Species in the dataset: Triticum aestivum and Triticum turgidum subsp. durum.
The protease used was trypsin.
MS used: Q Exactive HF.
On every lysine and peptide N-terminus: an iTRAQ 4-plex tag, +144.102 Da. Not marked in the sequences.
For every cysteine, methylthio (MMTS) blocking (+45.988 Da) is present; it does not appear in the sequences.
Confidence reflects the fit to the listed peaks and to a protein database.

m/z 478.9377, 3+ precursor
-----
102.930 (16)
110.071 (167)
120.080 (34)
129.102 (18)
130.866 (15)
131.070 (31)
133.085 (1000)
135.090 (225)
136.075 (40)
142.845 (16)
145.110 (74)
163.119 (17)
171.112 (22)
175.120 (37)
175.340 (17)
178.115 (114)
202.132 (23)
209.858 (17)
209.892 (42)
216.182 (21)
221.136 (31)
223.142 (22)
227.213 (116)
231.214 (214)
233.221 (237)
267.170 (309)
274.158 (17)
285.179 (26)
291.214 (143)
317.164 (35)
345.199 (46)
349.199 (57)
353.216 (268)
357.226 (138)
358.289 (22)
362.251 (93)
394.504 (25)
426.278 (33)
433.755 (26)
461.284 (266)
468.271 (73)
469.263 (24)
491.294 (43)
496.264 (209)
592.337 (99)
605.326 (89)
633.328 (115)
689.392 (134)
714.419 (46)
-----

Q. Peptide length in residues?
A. Its length is 10 residues.

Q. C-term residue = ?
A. Lysine (K).

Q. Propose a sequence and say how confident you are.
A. GFFHLPTEAK - 0.99

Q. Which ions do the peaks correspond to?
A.
496.264  b3
110.071  imm H
291.214  y1
689.392  y5
633.328  b4
592.337  y4
362.251  y2
605.326  a4
145.110  cleaved tag
468.271  a3
349.199  b2
345.199  y5++
491.294  y3
317.164  b4++
120.080  imm F
202.132  b1

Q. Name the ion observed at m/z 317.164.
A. Ion b4++ is the peak at m/z 317.164: the first 4 residues (GFFH), charge 2+.

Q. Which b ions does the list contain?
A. b1, b2, b3 and b4.

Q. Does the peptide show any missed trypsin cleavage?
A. The peptide contains none.

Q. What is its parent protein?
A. Fe2OG dioxygenase domain-containing protein (TRITD_7Bv1G015120, A0A9R0ZTY4, Triticum turgidum), residues 95 to 104.